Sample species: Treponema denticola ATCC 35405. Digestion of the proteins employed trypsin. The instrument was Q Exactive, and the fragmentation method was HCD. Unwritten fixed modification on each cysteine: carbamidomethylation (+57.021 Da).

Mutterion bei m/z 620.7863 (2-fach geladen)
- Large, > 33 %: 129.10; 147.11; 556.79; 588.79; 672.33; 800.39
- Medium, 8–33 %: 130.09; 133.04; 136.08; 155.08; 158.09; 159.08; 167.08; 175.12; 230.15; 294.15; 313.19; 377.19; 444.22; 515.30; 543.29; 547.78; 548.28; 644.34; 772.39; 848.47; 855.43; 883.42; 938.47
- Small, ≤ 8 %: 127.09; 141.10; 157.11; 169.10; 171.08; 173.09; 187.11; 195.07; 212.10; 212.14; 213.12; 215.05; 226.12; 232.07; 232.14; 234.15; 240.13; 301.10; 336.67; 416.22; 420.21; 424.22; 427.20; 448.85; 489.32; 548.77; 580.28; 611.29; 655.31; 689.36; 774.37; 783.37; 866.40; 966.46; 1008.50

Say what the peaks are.
y1 (147.11), y2 (294.15), b4 (444.22), b5 (543.29), b6 (672.33), b6++ (336.67), b7 (800.39), y1-H2O (129.10), y1-NH3 (130.09), y2-CH4SO (230.15), y3-CH4SO (377.19), b4-NH3 (427.20), b6-NH3 (655.31), b7-NH3 (783.37), b8-CH4SO (883.42), a4 (416.22), a5 (515.30), a6 (644.34), a7 (772.39), precursor-CH4SO++ (588.79)

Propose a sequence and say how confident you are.
1) RGTEVEQM(+15.99)M(+15.99)K: very high, 99%

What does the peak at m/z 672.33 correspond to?
The annotation at m/z 672.33 is b6, which stands for the first 6 residues (RGTEVE), charge 1+.

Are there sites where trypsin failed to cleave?
Missed cleavage count: 1; located after R1.